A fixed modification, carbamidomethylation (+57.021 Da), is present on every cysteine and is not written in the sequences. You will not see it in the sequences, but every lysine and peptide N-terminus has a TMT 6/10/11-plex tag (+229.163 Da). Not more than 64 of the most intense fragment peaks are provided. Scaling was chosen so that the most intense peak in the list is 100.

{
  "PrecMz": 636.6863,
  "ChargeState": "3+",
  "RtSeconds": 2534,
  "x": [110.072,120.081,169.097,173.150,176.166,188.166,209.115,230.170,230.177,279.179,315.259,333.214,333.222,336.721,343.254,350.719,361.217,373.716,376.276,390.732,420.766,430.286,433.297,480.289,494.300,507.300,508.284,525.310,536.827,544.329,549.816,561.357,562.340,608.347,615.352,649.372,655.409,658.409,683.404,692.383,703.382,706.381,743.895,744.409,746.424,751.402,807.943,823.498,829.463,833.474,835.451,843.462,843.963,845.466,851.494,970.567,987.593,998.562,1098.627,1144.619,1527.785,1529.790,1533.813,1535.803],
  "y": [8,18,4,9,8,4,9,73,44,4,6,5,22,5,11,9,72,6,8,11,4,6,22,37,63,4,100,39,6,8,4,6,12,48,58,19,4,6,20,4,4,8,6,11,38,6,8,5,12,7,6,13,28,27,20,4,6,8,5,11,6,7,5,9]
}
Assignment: LSNRPAFM(+15.99)PSEGK, weak / ISNRPAFM(+15.99)PSEGK, very weak
Mass alone cannot separate the I and L versions.
Matched peaks for the first candidate:
120.08,imm F
230.17,tag ion
315.26,a1
343.25,b1
350.72,b4^2
373.72,y5^2
376.28,y1
390.73,b5-NH3^2
430.29,b2
433.30,y2
544.33,b3
562.34,y3
615.35,precursor-CH4SO^3
649.37,y4
683.40,b4-NH3
746.42,y5
829.46,y6-CH4SO
851.49,b6-NH3
998.56,b7-NH3
1098.63,b8-CH4SO
1144.62,b8-H2O

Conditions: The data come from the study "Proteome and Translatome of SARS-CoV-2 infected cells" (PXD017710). The sample comes from Homo sapiens. Digestion protease: trypsin. Instrument used: Q Exactive HF. Fragmentation used: HCD.